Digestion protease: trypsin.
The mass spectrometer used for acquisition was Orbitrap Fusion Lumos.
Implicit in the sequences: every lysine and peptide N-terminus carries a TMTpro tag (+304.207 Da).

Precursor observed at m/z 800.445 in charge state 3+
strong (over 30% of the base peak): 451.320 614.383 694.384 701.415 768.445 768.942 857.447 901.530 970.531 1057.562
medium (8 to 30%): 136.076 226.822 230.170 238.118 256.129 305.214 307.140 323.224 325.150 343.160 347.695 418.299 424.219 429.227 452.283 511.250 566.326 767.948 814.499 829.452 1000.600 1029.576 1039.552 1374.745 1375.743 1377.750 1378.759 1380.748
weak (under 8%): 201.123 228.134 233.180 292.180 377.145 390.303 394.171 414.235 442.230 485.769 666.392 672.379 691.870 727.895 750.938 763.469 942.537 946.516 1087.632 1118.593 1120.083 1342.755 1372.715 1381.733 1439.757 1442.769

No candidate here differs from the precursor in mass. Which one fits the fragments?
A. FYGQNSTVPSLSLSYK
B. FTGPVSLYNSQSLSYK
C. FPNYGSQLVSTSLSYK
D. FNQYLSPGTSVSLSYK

D

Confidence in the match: 90%
Fragment ions: imm(Y) at 136.08; internal LS at 201.12; internal PGT-H2O at 238.12; internal PGT at 256.13; intact tag at 305.21; internal SPGT at 343.16; internal PGTSV at 442.23; y1 at 451.32; b1 at 452.28; b2 at 566.33; y2 at 614.38; a3 at 666.39; b3 at 694.38; y3 at 701.42; y4 at 814.50; a4 at 829.45; b4 at 857.45; y5 at 901.53; a5 at 942.54; b5 at 970.53; y6 at 1000.60; b6-H2O at 1039.55; b6 at 1057.56; y7 at 1087.63; y10 at 1342.76